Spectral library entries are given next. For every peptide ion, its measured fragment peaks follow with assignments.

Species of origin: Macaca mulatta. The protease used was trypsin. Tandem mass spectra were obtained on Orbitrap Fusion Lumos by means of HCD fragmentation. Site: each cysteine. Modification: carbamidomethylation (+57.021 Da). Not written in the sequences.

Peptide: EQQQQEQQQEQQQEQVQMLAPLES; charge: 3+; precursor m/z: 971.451
  mass 178.2040 height 1277
  mass 178.2235 height 635
  mass 183.1491 height 5473 ion internal-PL-CO
  mass 199.0719 height 506
  mass 211.1441 height 5351 ion internal-PL
  mass 217.0819 height 3989 ion y2-H2O+
  mass 228.1342 height 889 ion internal-QV
  mass 233.1649 height 602
  mass 235.0924 height 1427 ion y2+
  mass 239.1144 height 410
  mass 240.0980 height 2688 ion b2-H2O+
  mass 243.1342 height 1341 ion internal-LE
  mass 246.1447 height 598
  mass 257.1251 height 1916 ion internal-QQ
  mass 258.1085 height 1839 ion b2+
  mass 260.1054 height 547 ion internal-QM
  mass 282.1816 height 591 ion internal-LAP
  mass 312.1932 height 414
  mass 330.1668 height 490 ion y3-H2O+
  mass 340.1873 height 5761 ion internal-PLE
  mass 348.1774 height 598 ion y3+
  mass 351.1324 height 676
  mass 356.1949 height 601 ion internal-QVQ
  mass 368.1575 height 2893 ion b3-H2O+
  mass 369.1435 height 1333 ion b3-NH3+
  mass 373.1919 height 861 ion internal-QML
  mass 385.1844 height 1811 ion internal-QQQ
  mass 386.1682 height 2146 ion b3+
  mass 411.2248 height 1003 ion internal-APLE
  mass 427.2163 height 1244 ion y4-H2O+
  mass 430.1564 height 458
  mass 445.2303 height 9999 ion y4+
  mass 467.2251 height 506
  mass 479.1876 height 896
  mass 480.1779 height 497
  mass 485.2359 height 842 ion internal-QEQV
  mass 496.2168 height 2416 ion b4-H2O+
  mass 497.2056 height 1941 ion b4-NH3+
  mass 514.2273 height 2531 ion b4+
  mass 515.2244 height 646
  mass 516.2671 height 2328 ion y5+
  mass 596.2674 height 614
  mass 607.2532 height 850
  mass 608.2355 height 931
  mass 613.2946 height 625
  mass 624.2755 height 1538 ion b5-H2O+
  mass 625.2619 height 1959 ion b5-NH3+
  mass 642.2872 height 2196 ion b5+
  mass 643.2790 height 1366
  mass 664.3431 height 829
  mass 724.3299 height 715
  mass 727.3004 height 430
  mass 736.2951 height 724
  mass 737.2894 height 458
  mass 741.3533 height 508
  mass 753.3209 height 2004 ion b6-H2O+
  mass 754.3102 height 1532
  mass 755.3004 height 544
  mass 770.3418 height 901
  mass 771.3310 height 2724 ion b6+
  mass 779.3668 height 645
  mass 826.3823 height 441
  mass 840.4028 height 612
  mass 848.8959 height 529
  mass 855.3624 height 426
  mass 865.3385 height 469
  mass 870.4052 height 564
  mass 878.4365 height 1629
  mass 881.3741 height 788 ion b7-H2O+
  mass 882.3695 height 1225 ion b7-NH3+
  mass 883.3547 height 569
  mass 898.4033 height 538
  mass 899.3893 height 2639 ion b7+
  mass 991.5228 height 1019
  mass 1009.4356 height 1031 ion b8-H2O+
  mass 1010.4205 height 1357 ion b8-NH3+
  mass 1012.9609 height 496
  mass 1027.4495 height 1916 ion b8+
  mass 1109.4948 height 591
  mass 1120.5619 height 1874
  mass 1121.5375 height 826
  mass 1126.5226 height 734
  mass 1127.5009 height 514
  mass 1137.4911 height 536 ion b9-H2O+
  mass 1138.4879 height 775 ion b9-NH3+
  mass 1139.4690 height 698
  mass 1142.4950 height 613
  mass 1155.5045 height 1291 ion b9+
  mass 1177.5817 height 396
  mass 1178.5962 height 668
  mass 1266.5236 height 525
  mass 1267.5343 height 939
  mass 1284.5652 height 1048
  mass 1301.5574 height 443
  mass 1412.6061 height 798 ion b11+
  mass 1421.6726 height 998
  mass 1540.6661 height 597 ion b12+
  mass 1549.7184 height 494
  mass 1696.7870 height 493
  mass 1946.8585 height 428
Confidence: very high, 99%

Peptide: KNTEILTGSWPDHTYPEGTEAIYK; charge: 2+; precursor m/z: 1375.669
  mass 158.9007 height 811
  mass 165.3859 height 865
  mass 168.0659 height 1085
  mass 178.2065 height 9999
  mass 178.2263 height 2568
  mass 197.3319 height 883
  mass 204.0871 height 1019
  mass 216.0988 height 830 ion internal-NT
  mass 306.6278 height 935
  mass 310.1768 height 2827 ion y2+
  mass 423.2630 height 1930 ion y3+
  mass 473.2370 height 1077 ion b4+
  mass 494.2935 height 1661 ion y4+
  mass 585.2504 height 1972 ion internal-PEGTEA
  mass 586.3194 height 3045 ion b5+
  mass 623.3433 height 1601 ion y5+
  mass 698.3316 height 1225
  mass 699.4059 height 2316 ion b6+
  mass 782.4311 height 1732 ion b7-H2O+
  mass 783.4197 height 1391 ion b7-NH3+
  mass 800.4573 height 1473 ion b7+
  mass 857.4678 height 1741 ion b8+
  mass 944.4921 height 1194 ion b9+
  mass 1007.5018 height 8634 ion y9+
  mass 1112.5834 height 1703 ion b10-H2O+
  mass 1130.5796 height 2708 ion b10+
  mass 1131.5659 height 2367
  mass 1156.0334 height 1811 ion b21-NH3++
  mass 1164.5433 height 2191 ion b21++
  mass 1165.0594 height 1672
  mass 1170.5414 height 2078
  mass 1171.5714 height 1845
  mass 1212.5569 height 1740 ion b22-NH3++
  mass 1221.0881 height 1660 ion b22++
  mass 1221.5856 height 3757 ion b22++ isotope
  mass 1271.6327 height 1959 ion y11+
  mass 1272.6130 height 1460
  mass 1289.6362 height 1203
  mass 1303.1029 height 1700 ion y23-NH3++
  mass 1312.6191 height 2299
  mass 1342.6567 height 2621 ion b12+
  mass 1366.6619 height 3077 ion precursor-H2O++
  mass 1408.6910 height 1858 ion y12+
  mass 1409.6600 height 2282
  mass 1580.7628 height 1385 ion b14+
  mass 1602.7129 height 1360 ion y14-H2O+
  mass 1620.7527 height 7590 ion y14+
  mass 1743.8223 height 3398 ion b15+
  mass 1950.8955 height 1967 ion y17+
  mass 1951.8782 height 2587
Confidence: very high, 99%

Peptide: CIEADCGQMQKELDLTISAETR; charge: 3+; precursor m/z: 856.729
  mass 161.0382 height 477
  mass 169.1350 height 322
  mass 172.6463 height 355
  mass 175.1197 height 639 ion y1+
  mass 178.2108 height 3637
  mass 183.1490 height 870
  mass 188.5151 height 328
  mass 204.1347 height 552
  mass 211.1446 height 732
  mass 229.1004 height 611
  mass 235.1454 height 641
  mass 240.0947 height 328
  mass 240.1339 height 1029
  mass 242.1495 height 804
  mass 246.0987 height 692
  mass 246.1272 height 9999 ion a2+
  mass 255.8261 height 397
  mass 263.1385 height 1152
  mass 270.1084 height 498
  mass 274.1223 height 2445 ion b2+
  mass 276.1675 height 1363 ion y2+
  mass 280.1653 height 430
  mass 315.3467 height 414
  mass 341.1832 height 845
  mass 349.1591 height 497
  mass 359.4531 height 417
  mass 369.1755 height 789
  mass 371.1760 height 1537
  mass 394.1784 height 1215
  mass 403.1638 height 1213 ion b3+
  mass 452.2154 height 453
  mass 531.7440 height 1555
  mass 563.2806 height 2319 ion y5+
  mass 580.3102 height 769
  mass 590.2950 height 476
  mass 597.3016 height 483
  mass 604.2962 height 564
  mass 608.3079 height 799
  mass 660.3280 height 523
  mass 668.3166 height 612
  mass 676.3624 height 1639 ion y6+
  mass 686.3486 height 1617
  mass 705.5148 height 561
  mass 721.8660 height 1553
  mass 727.3812 height 539
  mass 736.3708 height 578
  mass 755.3784 height 617
  mass 777.3973 height 3791 ion y7+
  mass 777.7026 height 1229
  mass 778.4161 height 805
  mass 779.3561 height 744
  mass 797.3625 height 1903
  mass 817.9117 height 758 ion y14++
  mass 825.3936 height 768
  mass 828.4070 height 674
  mass 828.9227 height 702
  mass 843.9055 height 690
  mass 851.4084 height 1055
  mass 851.7242 height 532
  mass 890.4916 height 2329 ion y8+
  mass 891.4842 height 693
  mass 899.4067 height 534
  mass 907.9271 height 852
  mass 908.4161 height 810
  mass 910.4769 height 647 ion y16++
  mass 913.6404 height 615
  mass 925.4197 height 3654
  mass 959.4963 height 690
  mass 981.4634 height 2710 ion y17-H2O++
  mass 990.4864 height 1424 ion y17++
  mass 1005.5206 height 3149 ion y9+
  mass 1022.8781 height 668
  mass 1042.0236 height 3884
  mass 1048.0151 height 863
  mass 1048.4539 height 847
  mass 1059.5017 height 678
  mass 1062.4808 height 3176
  mass 1063.4613 height 688
  mass 1083.5077 height 1448 ion y19++
  mass 1099.0662 height 706
  mass 1107.9886 height 1157
  mass 1118.6096 height 1554 ion y10+
  mass 1119.5985 height 706
  mass 1127.5099 height 1142
  mass 1139.0378 height 1023 ion y20-H2O++
  mass 1148.0316 height 3613 ion y20++
  mass 1165.5283 height 810
  mass 1175.5607 height 1517
  mass 1179.0830 height 1135
  mass 1198.5487 height 1697
  mass 1207.5800 height 3579
  mass 1247.6417 height 2018 ion y11+
  mass 1261.7142 height 554
  mass 1371.6875 height 1618
  mass 1372.6738 height 821
  mass 1375.7324 height 1092 ion y12+
  mass 1510.6764 height 846
Confidence: very high, 99%

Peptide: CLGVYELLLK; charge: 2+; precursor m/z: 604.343
  mass 110.0712 height 165
  mass 120.0807 height 178
  mass 129.1023 height 598 ion y1-H2O+
  mass 133.0428 height 955 ion a1+
  mass 136.0757 height 194 ion imm Y
  mass 147.1131 height 662 ion y1+
  mass 155.1179 height 764
  mass 178.1980 height 465
  mass 178.2167 height 2445
  mass 183.1128 height 528
  mass 201.1062 height 314
  mass 223.0863 height 1056
  mass 227.1523 height 212
  mass 229.1010 height 720
  mass 246.1273 height 9999 ion a2+
  mass 246.1508 height 176
  mass 260.1967 height 562 ion y2+
  mass 264.0665 height 234
  mass 274.1225 height 2106 ion b2+
  mass 293.1124 height 358 ion internal-YE
  mass 304.3542 height 260
  mass 331.1435 height 2451 ion b3+
  mass 341.1152 height 626
  mass 373.2823 height 722 ion y3+
  mass 402.2187 height 400 ion a4+
  mass 406.1980 height 635 ion internal-YEL
  mass 430.2108 height 443 ion b4+
  mass 449.2042 height 482 ion internal-GVYE
  mass 486.3650 height 772 ion y4+
  mass 519.2907 height 284
  mass 562.2850 height 739
  mass 595.3332 height 376 ion precursor-H2O++
  mass 595.8339 height 398 ion precursor-NH3++
  mass 615.4102 height 542 ion y5+
  mass 647.3809 height 437
  mass 675.3732 height 917
  mass 765.3994 height 305
  mass 778.4691 height 3056 ion y6+
  mass 788.4553 height 480
  mass 839.3977 height 292
  mass 877.5397 height 900 ion y7+
  mass 908.2573 height 347
  mass 923.7216 height 404
  mass 934.5604 height 7641 ion y8+
  mass 940.3330 height 350
  mass 1018.7270 height 325
  mass 1047.6421 height 630 ion y9+
  mass 1083.5172 height 359
Confidence: very high, 99%

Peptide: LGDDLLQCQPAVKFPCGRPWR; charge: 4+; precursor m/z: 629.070
  mass 169.0964 height 152 ion internal-PA
  mass 171.1129 height 974 ion b2+
  mass 173.0553 height 185 ion internal-GD
  mass 175.1189 height 434 ion y1+
  mass 178.0646 height 519
  mass 178.2008 height 337
  mass 178.2200 height 832
  mass 183.1128 height 214
  mass 187.0537 height 143
  mass 199.1808 height 585 ion internal-LL-CO
  mass 201.1238 height 542 ion internal-DL-CO
  mass 214.1552 height 159 ion internal-LQ-CO
  mass 225.1236 height 269
  mass 227.1763 height 361 ion internal-LL
  mass 229.1190 height 485 ion internal-DL
  mass 231.0629 height 224 ion internal-DD
  mass 242.1505 height 1004 ion internal-LQ
  mass 259.1806 height 146
  mass 262.3179 height 163
  mass 272.0690 height 246
  mass 280.0388 height 179
  mass 286.1405 height 827 ion b3+
  mass 288.0839 height 1538 ion internal-GDD
  mass 289.0971 height 1208 ion internal-QC
  mass 309.1214 height 152
  mass 342.2054 height 365 ion internal-DLL
  mass 344.1460 height 832 ion internal-DDL
  mass 344.1916 height 204
  mass 355.1631 height 411
  mass 356.1491 height 227
  mass 373.1736 height 1064 ion a4+
  mass 382.6187 height 168
  mass 383.1574 height 429 ion b4-H2O+
  mass 399.1484 height 337
  mass 400.1327 height 250
  mass 401.1685 height 2893 ion b4+
  mass 417.1587 height 219 ion internal-QCQ
  mass 457.2295 height 262 ion internal-DDLL
  mass 458.2478 height 215 ion y3+
  mass 458.9172 height 164
  mass 464.7350 height 863 ion y7++
  mass 468.2473 height 742
  mass 469.2364 height 628
  mass 486.2572 height 1534 ion a5+
  mass 490.9333 height 1285 ion y12+++
  mass 496.2417 height 610 ion b5-H2O+
  mass 505.9167 height 157
  mass 514.2521 height 1621 ion b5+
  mass 527.9462 height 441
  mass 528.6105 height 806
  mass 538.2698 height 864 ion y8++
  mass 545.6210 height 206
  mass 567.3243 height 551
  mass 575.6174 height 250
  mass 581.2911 height 205
  mass 582.3177 height 213
  mass 586.9633 height 958 ion y14+++
  mass 587.2968 height 1198 ion y14+++ isotope
  mass 599.3298 height 442
  mass 599.8210 height 209
  mass 602.3160 height 1606 ion y9++
  mass 608.3439 height 240
  mass 608.8467 height 272
  mass 609.3280 height 224 ion b6-H2O+
  mass 618.2990 height 481
  mass 623.6443 height 1738
  mass 623.9769 height 3315
  mass 624.5524 height 173
  mass 627.3381 height 343 ion b6+
  mass 642.3126 height 189
  mass 651.8497 height 985 ion y10++
  mass 655.6582 height 257
  mass 661.3404 height 181
  mass 661.6658 height 238
  mass 667.3443 height 2291 ion y16+++
  mass 671.3542 height 218
  mass 687.3640 height 803 ion y11++
  mass 688.3831 height 427
  mass 705.0402 height 372 ion y17+++
  mass 705.3704 height 626 ion y17+++ isotope
  mass 727.3873 height 218 ion y12-NH3++
  mass 727.8854 height 269 ion y12-NH3++ isotope
  mass 735.8958 height 9999 ion y12++
  mass 743.3815 height 489 ion y18+++
  mass 743.7134 height 756 ion y18+++ isotope
  mass 755.3967 height 275 ion b7+
  mass 781.7244 height 421 ion y19+++
  mass 791.4205 height 543
  mass 792.4102 height 727
  mass 795.0532 height 410
  mass 799.9243 height 1987 ion y13++
  mass 800.7296 height 1924 ion y20+++
  mass 871.4297 height 626 ion y14-NH3++
  mass 879.9397 height 4685 ion y14++
  mass 926.9372 height 243
  mass 935.4560 height 1442 ion y15-NH3++
  mass 943.9695 height 3195 ion y15++
  mass 983.4993 height 289
  mass 1000.5063 height 1145 ion y16++
  mass 1043.4744 height 261
Confidence: very high, 99%

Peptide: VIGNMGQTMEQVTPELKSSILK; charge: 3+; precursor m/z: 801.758
  mass 159.0928 height 629
  mass 171.1133 height 704 ion internal-IG
  mass 178.2155 height 6435
  mass 183.1500 height 892
  mass 185.1479 height 1289
  mass 185.1648 height 9999 ion a2+
  mass 199.1063 height 732 ion internal-TP
  mass 201.1237 height 765 ion internal-VT
  mass 213.1591 height 2610 ion b2+
  mass 227.1028 height 1535 ion internal-PE
  mass 273.2454 height 785
  mass 285.1569 height 993 ion internal-IGN
  mass 300.2187 height 781
  mass 310.1332 height 749
  mass 339.3351 height 792
  mass 360.1337 height 945 ion internal-GNMG
  mass 384.2249 height 929 ion b4+
  mass 457.8452 height 918
  mass 462.1642 height 1163
  mass 470.2457 height 895
  mass 515.2595 height 1105 ion b5+
  mass 547.3483 height 1265 ion y5+
  mass 679.3301 height 980
  mass 738.8286 height 848
  mass 788.5297 height 1505 ion y7+
  mass 852.4661 height 1568 ion y15++
  mass 852.9541 height 1190
  mass 931.4736 height 1238
  mass 945.0069 height 2138 ion y17++
  mass 945.5034 height 3105 ion y17++ isotope
  mass 1014.6198 height 9965 ion y9+
  mass 1087.0413 height 981 ion y20-H2O++
  mass 1087.5601 height 1744 ion y20-NH3++
  mass 1096.0583 height 3408 ion y20++
  mass 1115.6638 height 6459 ion y10+
  mass 1214.7249 height 1999 ion y11+
  mass 1215.7330 height 2088 ion y11+ isotope
  mass 1342.7859 height 2232 ion y12+
  mass 1374.2731 height 909
  mass 1471.8267 height 2719 ion y13+
  mass 1704.9203 height 1106
Confidence: very high, 99%